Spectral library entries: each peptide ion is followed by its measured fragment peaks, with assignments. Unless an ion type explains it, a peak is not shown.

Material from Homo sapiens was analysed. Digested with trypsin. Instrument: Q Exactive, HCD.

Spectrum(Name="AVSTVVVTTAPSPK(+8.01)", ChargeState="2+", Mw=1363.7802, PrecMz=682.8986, mz_values=[137.12, 143.12, 171.11, 252.18, 270.15, 341.18, 418.25, 436.27, 608.36, 709.40, 808.47, 907.54, 1006.59, 1194.68], intensity_values=[18.1, 62.2, 39.5, 27.9, 31.6, 39.6, 22.9, 49.4, 17.7, 27.9, 47.4, 100.0, 19.7, 26.2], ion=["y(1)-H2O", "a(2)", "b(2)", "y(2)", "int TAP", "b(4)-H2O", "y(4)-H2O", "y(4)", "y(6)", "y(7)", "y(8)", "y(9)", "y(10)", "y(12)"])
Estimated confidence: confident

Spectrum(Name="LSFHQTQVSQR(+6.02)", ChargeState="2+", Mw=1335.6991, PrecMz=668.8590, mz_values=[110.07, 120.08, 181.14, 285.13, 396.23, 485.25, 486.26, 495.26, 568.80, 612.32, 612.82, 660.35, 724.40, 852.46, 989.52], intensity_values=[80.2, 42.3, 14.5, 23.8, 19.2, 13.6, 19.4, 71.0, 16.1, 21.6, 25.5, 28.6, 69.6, 100.0, 27.0], ion=["immonium H", "immonium F", "y(1)", "int FH", "y(3)", "b(4)", "y(8)-H2O(2+)", "y(8)(2+)", "y(9)(2+)", "y(10)(2+)", "y(10)(2+)+i", "prec-NH3(2+)", "y(6)", "y(7)", "y(8)"])
Estimated confidence: confident

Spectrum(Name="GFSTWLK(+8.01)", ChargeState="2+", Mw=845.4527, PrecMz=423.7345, mz_values=[120.08, 137.12, 155.13, 159.09, 177.10, 187.09, 205.10, 260.14, 268.21, 272.18, 288.13, 300.17, 375.17, 454.29, 555.34, 624.36, 642.37], intensity_values=[99.9, 9.5, 16.0, 26.8, 100.0, 2.2, 10.5, 1.7, 16.3, 2.7, 5.1, 2.1, 11.7, 12.5, 6.8, 2.7, 44.8], ion=["immonium F", "y(1)-H2O", "y(1)", "immonium W", "a(2)", "b(2)-H2O", "b(2)", "int TW-CO", "y(2)", "int WL-CO", "int TW", "int WL", "b(4)-H2O", "y(3)", "y(4)", "y(5)-H2O", "y(5)"])
Estimated confidence: confident